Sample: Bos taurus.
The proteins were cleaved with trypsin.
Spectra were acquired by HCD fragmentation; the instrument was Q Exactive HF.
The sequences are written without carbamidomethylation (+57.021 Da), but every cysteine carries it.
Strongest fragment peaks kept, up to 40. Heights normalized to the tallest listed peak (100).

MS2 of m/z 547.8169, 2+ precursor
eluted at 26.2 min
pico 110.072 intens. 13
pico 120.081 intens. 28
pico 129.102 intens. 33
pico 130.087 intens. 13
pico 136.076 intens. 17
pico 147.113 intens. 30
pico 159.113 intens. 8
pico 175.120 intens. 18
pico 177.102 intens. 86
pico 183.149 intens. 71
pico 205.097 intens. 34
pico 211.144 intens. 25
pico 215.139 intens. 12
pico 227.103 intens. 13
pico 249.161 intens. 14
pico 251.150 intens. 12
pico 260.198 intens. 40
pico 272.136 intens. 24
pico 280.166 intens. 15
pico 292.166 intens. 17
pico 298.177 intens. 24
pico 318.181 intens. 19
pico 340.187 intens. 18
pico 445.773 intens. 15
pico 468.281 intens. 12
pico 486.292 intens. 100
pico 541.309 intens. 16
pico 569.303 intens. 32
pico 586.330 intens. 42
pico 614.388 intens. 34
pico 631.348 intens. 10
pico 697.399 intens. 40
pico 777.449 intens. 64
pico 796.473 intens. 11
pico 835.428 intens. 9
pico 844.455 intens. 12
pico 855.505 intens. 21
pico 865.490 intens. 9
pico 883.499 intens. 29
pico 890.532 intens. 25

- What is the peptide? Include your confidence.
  {"GFIYKPELK": "99%"}

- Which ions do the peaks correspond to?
  immonium F: 120.081
y1-H2O: 129.102
y1-NH3: 130.087
immonium Y: 136.076
y1: 147.113
a2: 177.102
b2: 205.097
int PE: 227.103
y2: 260.198
int YK: 292.166
b3: 318.181
int PEL: 340.187
y7++: 445.773
y4-H2O: 468.281
y4: 486.292
y5: 614.388
y6: 777.449
b7: 835.428
y7: 890.532

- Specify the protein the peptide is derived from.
  Fibrillin-1 (FBN1, P98133), residues 795 to 803.

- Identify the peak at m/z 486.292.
  m/z: 486.292 | Ion: y4 | Description: the last 4 residues (PELK), charge 1+